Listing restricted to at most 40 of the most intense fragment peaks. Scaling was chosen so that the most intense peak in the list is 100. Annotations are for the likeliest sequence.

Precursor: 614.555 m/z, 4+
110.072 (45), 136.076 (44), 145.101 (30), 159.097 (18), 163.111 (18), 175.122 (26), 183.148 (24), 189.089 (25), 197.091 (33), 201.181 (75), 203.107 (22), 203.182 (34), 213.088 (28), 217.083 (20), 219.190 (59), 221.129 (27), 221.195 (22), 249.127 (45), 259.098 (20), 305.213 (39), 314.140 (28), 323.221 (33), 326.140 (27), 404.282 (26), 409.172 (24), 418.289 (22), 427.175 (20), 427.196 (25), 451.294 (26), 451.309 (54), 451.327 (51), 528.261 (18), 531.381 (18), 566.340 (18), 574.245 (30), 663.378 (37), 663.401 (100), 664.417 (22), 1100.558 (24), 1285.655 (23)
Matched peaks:
451.33 y1 +K(+304.21)
566.34 y2 +D
663.40 y3 +P
1100.56 y7
197.09 b2-H2O
326.14 b3-H2O
427.18 b4-H2O
574.25 b5-H2O
110.07 immonium H
305.21 whole tag
Interpretation: (+42.01)-ATETFLFTSESVNEGHPDK(+304.21), probability 0.60; or other, probability 0.40
Observed mass: 2454.191 Da

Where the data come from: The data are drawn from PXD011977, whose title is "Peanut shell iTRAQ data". The biological material was derived from Arachis hypogaea. Recorded for this sample: run type: fraction series; material: shell; extract: high-pH reversed-phase peptide fraction; itraq channels: mixed treatment conditions. Digestion enzyme: trypsin. Spectrometer: TripleTOF 5600.